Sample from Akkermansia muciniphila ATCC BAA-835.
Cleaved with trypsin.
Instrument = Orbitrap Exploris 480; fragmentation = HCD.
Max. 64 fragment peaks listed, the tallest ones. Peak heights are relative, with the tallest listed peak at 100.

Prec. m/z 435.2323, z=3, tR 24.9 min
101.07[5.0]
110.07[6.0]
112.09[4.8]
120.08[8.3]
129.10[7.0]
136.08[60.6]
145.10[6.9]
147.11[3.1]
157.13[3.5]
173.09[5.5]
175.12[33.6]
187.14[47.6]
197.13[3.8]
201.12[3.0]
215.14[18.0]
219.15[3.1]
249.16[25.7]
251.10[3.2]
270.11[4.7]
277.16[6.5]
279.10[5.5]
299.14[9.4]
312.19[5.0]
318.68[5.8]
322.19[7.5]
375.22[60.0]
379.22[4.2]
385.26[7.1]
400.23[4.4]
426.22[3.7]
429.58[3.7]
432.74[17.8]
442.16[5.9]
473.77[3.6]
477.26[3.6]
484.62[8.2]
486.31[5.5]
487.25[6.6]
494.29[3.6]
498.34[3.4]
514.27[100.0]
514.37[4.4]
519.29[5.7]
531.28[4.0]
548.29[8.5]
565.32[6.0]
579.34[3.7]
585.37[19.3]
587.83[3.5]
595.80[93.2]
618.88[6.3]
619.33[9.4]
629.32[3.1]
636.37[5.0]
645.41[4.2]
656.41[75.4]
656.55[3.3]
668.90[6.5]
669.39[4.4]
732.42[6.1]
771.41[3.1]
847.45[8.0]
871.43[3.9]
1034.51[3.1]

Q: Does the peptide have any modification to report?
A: Nope.

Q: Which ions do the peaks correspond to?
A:
y1	175.12
y3	494.29
y4	565.32
y5	636.37
y5^2	318.68
y6^2	375.22
y7^2	432.74
y8^2	514.27
y9^2	595.80
b2	277.16
y3-NH3	477.26
y4-NH3	548.29
y5-NH3	619.33
y6-NH3	732.42
y7-NH3	847.45
a2	249.16
int YD-CO	251.10
int YD	279.10
int YYD	442.16
imm(R-NH3)	112.09
imm(Y)	136.08

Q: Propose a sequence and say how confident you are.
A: IYYDLAAYRR
Confidence: 99%
Probable second peptide in the scan: TLASLPLR (2+), giving b2 215.14, y3 385.26, y4 498.34, y5 585.37, y6 656.41